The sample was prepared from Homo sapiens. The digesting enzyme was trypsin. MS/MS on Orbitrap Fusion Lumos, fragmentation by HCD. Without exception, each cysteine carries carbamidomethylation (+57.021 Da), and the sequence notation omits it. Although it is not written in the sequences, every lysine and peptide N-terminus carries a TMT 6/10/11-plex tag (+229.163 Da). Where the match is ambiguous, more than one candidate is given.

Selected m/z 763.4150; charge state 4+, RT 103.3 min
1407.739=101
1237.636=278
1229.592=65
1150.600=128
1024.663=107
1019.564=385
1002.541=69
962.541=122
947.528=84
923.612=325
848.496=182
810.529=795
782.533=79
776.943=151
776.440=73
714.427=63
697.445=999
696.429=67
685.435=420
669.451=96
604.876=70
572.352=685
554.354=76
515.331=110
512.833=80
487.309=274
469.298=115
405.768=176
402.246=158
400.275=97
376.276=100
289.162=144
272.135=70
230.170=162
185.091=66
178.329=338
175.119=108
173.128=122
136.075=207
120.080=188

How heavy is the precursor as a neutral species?
Using (m/z − 1.00728) × 4, the mass is 3049.631 Da.

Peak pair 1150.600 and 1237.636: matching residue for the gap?
The residue mass of serine (S) is 87.032, which matches the gap of 87.036.

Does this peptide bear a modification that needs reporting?
No, none.

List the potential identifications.
AVSPLLLTTTNSSEGLSMGNYIGLINR - 99%

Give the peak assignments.
175.119 y1
289.162 y2
402.246 y3
515.331 y4
572.352 y5
685.435 y6
848.496 y7
962.541 y8
1019.564 y9
1150.600 y10
1237.636 y11
1407.739 y13
400.275 b2
487.309 b3
697.445 b5
810.529 b6
923.612 b7
1024.663 b8
272.135 y2-NH3
1002.541 y9-NH3
469.298 b3-H2O
669.451 a5
782.533 a6
185.091 SP internal
136.075 imm Y
230.170 cleaved tag

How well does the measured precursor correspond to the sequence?
theoretical_mz=763.4153; error=-0.4 ppm.

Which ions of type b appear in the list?
b2, b3, b5, b6, b7 and b8.

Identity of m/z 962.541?
The peak at m/z 962.541 is the ion y8, which here means the last 8 residues (NYIGLINR), charge 1+.

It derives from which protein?
Interferon-induced, double-stranded RNA-activated protein kinase (EIF2AK2, P19525), residues 81 to 107.